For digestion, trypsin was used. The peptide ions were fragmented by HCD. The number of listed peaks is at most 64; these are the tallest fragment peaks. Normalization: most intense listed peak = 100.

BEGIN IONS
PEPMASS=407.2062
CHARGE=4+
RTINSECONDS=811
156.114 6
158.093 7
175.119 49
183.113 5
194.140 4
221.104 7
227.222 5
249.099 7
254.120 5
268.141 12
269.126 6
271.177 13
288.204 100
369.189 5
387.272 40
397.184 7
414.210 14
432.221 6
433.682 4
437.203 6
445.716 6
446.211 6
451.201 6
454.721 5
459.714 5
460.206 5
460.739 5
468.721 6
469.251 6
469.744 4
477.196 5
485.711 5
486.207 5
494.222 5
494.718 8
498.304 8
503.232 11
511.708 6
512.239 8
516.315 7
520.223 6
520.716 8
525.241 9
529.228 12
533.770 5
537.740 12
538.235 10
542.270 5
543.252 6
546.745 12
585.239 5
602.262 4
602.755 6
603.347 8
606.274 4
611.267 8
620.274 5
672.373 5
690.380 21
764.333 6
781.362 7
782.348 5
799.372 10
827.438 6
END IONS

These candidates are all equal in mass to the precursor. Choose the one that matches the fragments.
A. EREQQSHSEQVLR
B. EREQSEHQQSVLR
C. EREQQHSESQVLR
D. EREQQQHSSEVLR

D, i.e. EREQQQHSSEVLR. Totals of matched b and y ions: 7 for A, 7 for B, 7 for C and 13 for D.

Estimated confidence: firm
Ion assignments: 158.09 -> y1-17 | 175.12 -> y1 | 194.14 -> y3^2 | 268.14 -> b2-18 | 269.13 -> b2-17 | 271.18 -> y2-17 | 288.20 -> y2 | 387.27 -> y3 | 397.18 -> b3-18 | 414.21 -> internal REQ | 459.71 -> b7-18^2 | 460.21 -> b7-17^2 | 468.72 -> b7^2 | 469.25 -> y8-18^2 | 469.74 -> y8-17^2 | 498.30 -> y4-18 | 503.23 -> b8-18^2 | 512.24 -> b8^2 | 516.32 -> y4 | 525.24 -> b4-18 | 533.77 -> y9-17^2 | 542.27 -> internal REQQ | 543.25 -> b4 | 546.75 -> b9-18^2 | 603.35 -> y5 | 611.27 -> b10-18^2 | 620.27 -> b10^2 | 672.37 -> y6-18 | 690.38 -> y6 | 781.36 -> b6-18 | 782.35 -> b6-17 | 799.37 -> b6 | 827.44 -> y7